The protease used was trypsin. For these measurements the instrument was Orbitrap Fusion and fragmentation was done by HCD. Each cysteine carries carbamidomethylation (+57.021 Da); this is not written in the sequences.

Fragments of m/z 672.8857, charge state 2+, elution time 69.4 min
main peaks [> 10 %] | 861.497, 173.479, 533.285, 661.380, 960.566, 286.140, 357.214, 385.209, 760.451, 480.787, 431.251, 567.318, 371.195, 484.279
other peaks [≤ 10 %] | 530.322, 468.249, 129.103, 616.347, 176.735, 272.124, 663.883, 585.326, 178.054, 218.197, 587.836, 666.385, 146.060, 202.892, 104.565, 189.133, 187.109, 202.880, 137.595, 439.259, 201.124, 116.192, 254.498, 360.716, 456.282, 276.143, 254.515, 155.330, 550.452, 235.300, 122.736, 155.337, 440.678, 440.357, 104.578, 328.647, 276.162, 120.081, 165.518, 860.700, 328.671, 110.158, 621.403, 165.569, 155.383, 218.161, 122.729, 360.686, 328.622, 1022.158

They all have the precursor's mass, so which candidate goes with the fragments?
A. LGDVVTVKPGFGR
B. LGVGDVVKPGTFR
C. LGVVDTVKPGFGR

A: LGDVVTVKPGFGR. Count of matched b and y ions: 14 for A, 2 for B and 9 for C.

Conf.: 0.99
Annotation:
- 861.497: y8+
- 533.285: y5+
- 661.380: y6+
- 960.566: y9+
- 286.140: b3+
- 357.214: a4+
- 385.209: b4+
- 760.451: y7+
- 480.787: y9++
- 431.251: y8++
- 567.318: b6-H2O+
- 371.195: GDVV internal
- 484.279: b5+
- 530.322: y10++
- 616.347: y12++
- 272.124: GDV internal
- 663.883: p-H2O++
- 585.326: b6+
- 587.836: y11++
- 666.385: b7-H2O+
- 201.124: VT internal
- 456.282: a5+
- 120.081: imm(F)